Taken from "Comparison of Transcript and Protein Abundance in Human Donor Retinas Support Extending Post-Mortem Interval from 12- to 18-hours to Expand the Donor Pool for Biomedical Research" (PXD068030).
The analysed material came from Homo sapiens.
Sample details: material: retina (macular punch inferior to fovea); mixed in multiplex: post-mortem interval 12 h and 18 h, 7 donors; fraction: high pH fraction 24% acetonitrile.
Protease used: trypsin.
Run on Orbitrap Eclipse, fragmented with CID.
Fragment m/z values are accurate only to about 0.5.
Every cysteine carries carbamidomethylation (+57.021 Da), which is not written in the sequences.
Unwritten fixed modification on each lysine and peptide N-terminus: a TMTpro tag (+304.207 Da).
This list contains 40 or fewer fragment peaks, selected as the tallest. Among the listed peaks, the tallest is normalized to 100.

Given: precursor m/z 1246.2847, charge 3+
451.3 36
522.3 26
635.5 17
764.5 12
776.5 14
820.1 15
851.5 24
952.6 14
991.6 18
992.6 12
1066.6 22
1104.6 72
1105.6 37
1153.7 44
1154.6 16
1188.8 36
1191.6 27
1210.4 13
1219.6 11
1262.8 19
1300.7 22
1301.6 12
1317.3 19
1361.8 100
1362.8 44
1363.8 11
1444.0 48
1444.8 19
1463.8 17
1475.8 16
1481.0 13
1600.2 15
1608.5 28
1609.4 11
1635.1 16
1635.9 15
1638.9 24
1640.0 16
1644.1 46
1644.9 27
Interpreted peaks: 451.3 y1, 522.3 y2, 635.5 y3, 764.5 y4, 851.5 y5, 952.6 y6, 1066.6 y7, 1153.7 y8, 1300.7 y9, 1463.8 y10, 1188.8 y17(2+), 1317.3 y20(2+), 776.5 b4, 991.6 b6, 1104.6 b7, 1191.6 b8, 1262.8 b9, 1361.8 b10, 1475.8 b11, 1638.9 b12, 820.1 b12(2+), 1444.0 b22(2+), 1608.5 b25(2+), 1644.1 b26(2+), 1105.6 b7 iso1, 1154.6 y8 iso1, 1301.6 y9 iso1, 1362.8 b10 iso1, 1640.0 b12 iso1
Match: QETLTNISAVNYDFDEEYFSNTSELAK [near certain]
Modifications: only the fixed ones; Chemical formula: C153[13C]14H252N34[15N]4O58; Bond coverage: 18 of 26; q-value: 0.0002; Measured neutral mass: 3735.832 Da; Order not fixed by the main ion series: Q1-L4, T5-N6, D13-E17